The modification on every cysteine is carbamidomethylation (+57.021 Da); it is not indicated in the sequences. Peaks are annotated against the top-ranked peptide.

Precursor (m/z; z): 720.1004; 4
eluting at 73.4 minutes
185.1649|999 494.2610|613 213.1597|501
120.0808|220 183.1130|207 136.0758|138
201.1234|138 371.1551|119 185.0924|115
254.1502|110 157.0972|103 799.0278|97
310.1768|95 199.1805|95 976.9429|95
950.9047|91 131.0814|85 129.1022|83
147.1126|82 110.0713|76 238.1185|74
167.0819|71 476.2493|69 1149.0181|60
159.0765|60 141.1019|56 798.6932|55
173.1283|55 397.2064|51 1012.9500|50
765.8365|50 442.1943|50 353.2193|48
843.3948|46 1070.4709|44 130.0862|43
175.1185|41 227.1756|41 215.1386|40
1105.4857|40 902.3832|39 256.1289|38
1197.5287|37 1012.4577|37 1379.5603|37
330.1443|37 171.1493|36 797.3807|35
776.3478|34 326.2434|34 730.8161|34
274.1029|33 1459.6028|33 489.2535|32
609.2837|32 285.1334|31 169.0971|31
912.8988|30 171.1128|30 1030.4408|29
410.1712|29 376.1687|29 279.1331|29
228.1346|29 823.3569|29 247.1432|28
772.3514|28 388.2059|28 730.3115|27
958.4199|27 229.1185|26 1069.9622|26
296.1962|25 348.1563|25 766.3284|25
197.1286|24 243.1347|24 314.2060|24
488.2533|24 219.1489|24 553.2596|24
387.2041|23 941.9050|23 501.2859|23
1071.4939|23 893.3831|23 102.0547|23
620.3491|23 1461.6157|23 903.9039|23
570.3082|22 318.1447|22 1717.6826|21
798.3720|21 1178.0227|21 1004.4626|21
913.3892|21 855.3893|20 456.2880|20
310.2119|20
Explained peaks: no assignments
Possible identities: unassigned
Observed mass: 2876.372 Da

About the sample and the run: The proteins were cleaved with trypsin. Note that the data were acquired on Q Exactive Plus with HCD fragmentation.